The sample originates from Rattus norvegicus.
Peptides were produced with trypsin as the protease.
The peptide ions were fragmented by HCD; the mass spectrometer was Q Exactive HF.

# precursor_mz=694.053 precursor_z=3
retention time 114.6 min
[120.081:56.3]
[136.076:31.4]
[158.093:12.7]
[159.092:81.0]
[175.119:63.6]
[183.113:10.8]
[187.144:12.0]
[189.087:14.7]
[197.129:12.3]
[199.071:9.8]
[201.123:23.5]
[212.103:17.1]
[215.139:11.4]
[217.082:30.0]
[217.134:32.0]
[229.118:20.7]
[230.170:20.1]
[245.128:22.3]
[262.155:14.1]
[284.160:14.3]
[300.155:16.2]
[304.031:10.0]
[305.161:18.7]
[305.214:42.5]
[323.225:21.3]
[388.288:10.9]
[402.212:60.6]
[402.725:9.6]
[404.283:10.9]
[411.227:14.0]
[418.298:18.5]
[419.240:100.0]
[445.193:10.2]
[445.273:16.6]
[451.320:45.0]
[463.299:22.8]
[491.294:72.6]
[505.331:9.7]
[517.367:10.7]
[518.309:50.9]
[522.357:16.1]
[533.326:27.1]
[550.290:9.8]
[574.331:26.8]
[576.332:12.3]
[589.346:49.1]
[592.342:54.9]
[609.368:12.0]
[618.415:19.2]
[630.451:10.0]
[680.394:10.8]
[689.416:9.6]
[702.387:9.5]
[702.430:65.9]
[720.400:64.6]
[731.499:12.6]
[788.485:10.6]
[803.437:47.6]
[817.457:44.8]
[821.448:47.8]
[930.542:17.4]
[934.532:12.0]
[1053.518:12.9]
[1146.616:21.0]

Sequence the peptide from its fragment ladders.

The precursor's neutral mass is 2079.137 Da, given m/z 694.053 and charge 3+.

y series, read from the C-terminus, starting from water plus a proton (19.018):
y1 175.119: +156.101 = R
y3 419.240: +244.121 = possibly F + P, or L/I + M
y4 518.309: +99.069 = V
y5 589.346: +71.037 = A
y6 702.430: +113.084 = L/I
y7 817.457: +115.027 = D
y8 930.542: +113.085 = L/I
y10 1146.616: +216.074 = possibly D + T, or E + S
Intact peptide (MH+) less the final y ion: 933.53 = an unresolved gap

The b series is read from the N-terminus and starts from a proton (1.007):
b1 491.294: +490.287 = W with the terminal +304.21
b2 592.342: +101.048 = T
b3 720.400: +128.058 = Q
b4 821.448: +101.048 = T
b5 934.532: +113.084 = L/I

Combined: [TMTpro]-WTQTL[216.074 Da]LDLAV[244.121 Da]R. These steps give only the mass of each gap. Leu and Ile weigh the same, so both are written L.

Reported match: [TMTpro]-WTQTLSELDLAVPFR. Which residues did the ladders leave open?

216.074 = SE (calculated 216.075)
244.121 = PF (calculated 244.121)
The whole peptide comes to 2079.133 Da, against 2079.137 measured.

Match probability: 99%
Annotated peaks:
* 120.081 = immonium F
* 158.093 = y1-NH3+
* 159.092 = immonium W
* 175.119 = y1+
* 183.113 = int. LS-H2O
* 187.144 = int. TL-CO
* 189.087 = int. SE-CO
* 197.129 = int. VP
* 199.071 = int. SE-H2O
* 201.123 = int. LS
* 215.139 = int. TL
* 217.082 = int. SE
* 217.134 = int. PF-CO
* 229.118 = int. LD
* 245.128 = int. PF
* 300.155 = int. DLA
* 305.161 = y2-NH3+
* 305.214 = tag ion
* 402.212 = y3-NH3+
* 419.240 = y3+
* 445.193 = int. SELD
* 463.299 = a1+
* 491.294 = b1+
* 518.309 = y4+
* 574.331 = b2-H2O+
* 589.346 = y5+
* 592.342 = b2+
* 702.387 = b3-H2O+
* 702.430 = y6+
* 720.400 = b3+
* 803.437 = b4-H2O+
* 817.457 = y7+
* 821.448 = b4+
* 930.542 = y8+
* 934.532 = b5+
* 1146.616 = y10+